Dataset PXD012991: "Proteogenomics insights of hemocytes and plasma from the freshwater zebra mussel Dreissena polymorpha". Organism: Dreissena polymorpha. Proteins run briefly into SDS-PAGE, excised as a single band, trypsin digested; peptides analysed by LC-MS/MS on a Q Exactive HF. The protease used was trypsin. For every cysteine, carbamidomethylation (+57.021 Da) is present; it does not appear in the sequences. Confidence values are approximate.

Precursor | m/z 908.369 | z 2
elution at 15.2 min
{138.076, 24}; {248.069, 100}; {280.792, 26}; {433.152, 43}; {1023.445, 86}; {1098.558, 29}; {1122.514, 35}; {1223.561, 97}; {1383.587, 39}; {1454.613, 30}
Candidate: SCNACTVETNECKDK
Reliability: probable
Not ruled out: none
Modified residues: only the fixed ones
Elemental formula: C68H114N22O30S3
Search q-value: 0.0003
Neutral mass: 1814.723 Da
Order not fixed by the main ion series: S1-C2, N3-A4, E8-K15
Matched peaks: {"y8": 1023.445, "y9": 1122.514, "y10": 1223.561, "y11": 1383.587, "b2": 248.069, "b4": 433.152}